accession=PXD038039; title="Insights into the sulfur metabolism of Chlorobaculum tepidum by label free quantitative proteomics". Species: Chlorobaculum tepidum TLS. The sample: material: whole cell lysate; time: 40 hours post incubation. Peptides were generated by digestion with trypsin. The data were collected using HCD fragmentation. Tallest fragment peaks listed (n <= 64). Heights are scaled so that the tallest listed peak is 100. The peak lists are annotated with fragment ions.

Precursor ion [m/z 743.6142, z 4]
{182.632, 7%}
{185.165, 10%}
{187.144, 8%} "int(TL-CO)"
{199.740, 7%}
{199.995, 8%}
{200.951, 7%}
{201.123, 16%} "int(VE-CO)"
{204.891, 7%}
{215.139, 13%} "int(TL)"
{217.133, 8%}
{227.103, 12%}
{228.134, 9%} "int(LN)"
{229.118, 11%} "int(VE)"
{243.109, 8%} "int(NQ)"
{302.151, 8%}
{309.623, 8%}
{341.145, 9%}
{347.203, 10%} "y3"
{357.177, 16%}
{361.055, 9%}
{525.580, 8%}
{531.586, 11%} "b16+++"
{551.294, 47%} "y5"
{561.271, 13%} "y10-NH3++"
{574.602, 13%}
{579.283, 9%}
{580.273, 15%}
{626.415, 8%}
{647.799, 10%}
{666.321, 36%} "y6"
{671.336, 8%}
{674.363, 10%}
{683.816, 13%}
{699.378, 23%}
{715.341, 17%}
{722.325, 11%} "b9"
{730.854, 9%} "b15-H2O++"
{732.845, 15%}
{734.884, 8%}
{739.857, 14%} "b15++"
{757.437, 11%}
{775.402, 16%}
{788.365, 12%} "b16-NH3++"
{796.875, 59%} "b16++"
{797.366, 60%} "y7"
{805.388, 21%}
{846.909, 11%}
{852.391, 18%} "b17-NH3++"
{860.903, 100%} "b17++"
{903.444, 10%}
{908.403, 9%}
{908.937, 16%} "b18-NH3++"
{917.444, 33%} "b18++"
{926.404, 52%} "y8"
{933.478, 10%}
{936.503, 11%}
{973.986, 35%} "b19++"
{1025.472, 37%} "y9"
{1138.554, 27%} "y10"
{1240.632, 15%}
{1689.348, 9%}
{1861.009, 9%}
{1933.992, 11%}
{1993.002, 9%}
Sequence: GAGLGGGHDEREQTLNQLLVEMDGFTAR
ID confidence: highly likely, 90%
Modifications: none
Elemental formula: C124H199N39O44S
Calculated mass: 2970.4254 Da
Explained intensity: 61%
Neutral mass: 2970.428 Da
Residues whose order the peaks leave open: G1-D9, E10-L15, G24-F25, T26-R28